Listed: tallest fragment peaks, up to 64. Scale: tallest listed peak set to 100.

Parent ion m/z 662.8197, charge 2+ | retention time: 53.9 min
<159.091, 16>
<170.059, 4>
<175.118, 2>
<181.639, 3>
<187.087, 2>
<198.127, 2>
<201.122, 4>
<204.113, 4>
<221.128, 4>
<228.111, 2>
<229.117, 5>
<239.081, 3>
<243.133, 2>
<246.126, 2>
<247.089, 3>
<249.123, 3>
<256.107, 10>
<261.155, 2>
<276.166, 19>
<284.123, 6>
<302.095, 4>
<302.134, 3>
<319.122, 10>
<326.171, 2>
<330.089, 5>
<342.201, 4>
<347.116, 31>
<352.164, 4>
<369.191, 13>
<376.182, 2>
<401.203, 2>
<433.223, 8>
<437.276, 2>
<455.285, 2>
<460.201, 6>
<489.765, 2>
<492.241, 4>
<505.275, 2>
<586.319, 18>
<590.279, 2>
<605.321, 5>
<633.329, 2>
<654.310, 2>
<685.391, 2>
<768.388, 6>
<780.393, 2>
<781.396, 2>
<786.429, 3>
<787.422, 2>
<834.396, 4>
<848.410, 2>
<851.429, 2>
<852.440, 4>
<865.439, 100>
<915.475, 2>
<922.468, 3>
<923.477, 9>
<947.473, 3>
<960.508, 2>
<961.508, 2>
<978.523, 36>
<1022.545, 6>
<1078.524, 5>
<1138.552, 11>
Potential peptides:
1) WC[Carbamidomethyl]LPYLTDTR, very strong, 99%
Modifications: carbamidomethylation on C2 | Precursor mass error: -2.5 ppm | Intensity explained: 61% | Cleavages seen: 8 of 9 | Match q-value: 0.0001 | Source protein: Vacuolar morphogenesis protein 6 (VAM6, Q07468) | Neutral mass: 1323.625 Da | Stretches of unproven order: T7-D8
Peak annotations: 159.09 (imm W), 175.12 (y1), 276.17 (y2), 319.12 (a2), 347.12 (b2), 376.18 (y6-NH3^2), 433.22 (y7^2), 460.20 (b3), 489.77 (y8^2), 492.24 (y4), 590.28 (internal-PYLTD), 605.32 (y5), 654.31 (precursor-NH3^2), 768.39 (y6), 848.41 (y7-NH3), 865.44 (y7), 960.51 (y8-H2O), 961.51 (y8-H2O M+1), 978.52 (y8), 1138.55 (y9)
Probable second peptide in the scan: EVIIVESGELETVPLDNK, 3+, precursor 662.02. Ions: 229.12 (b2), 261.16 (y2), 342.20 (b3), 455.29 (b4), 586.32 (y5), 786.43 (y7), 915.48 (y8)

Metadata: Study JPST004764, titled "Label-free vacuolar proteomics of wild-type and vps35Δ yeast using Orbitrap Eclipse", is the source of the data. In terms of species, the sample is from Saccharomyces cerevisiae. Recorded for this sample: strain: BY4741; material: isolated vacuoles; genotype: vps35 deletion; time: stationary phase. Protease: trypsin. Spectra were recorded on Orbitrap Eclipse using HCD fragmentation.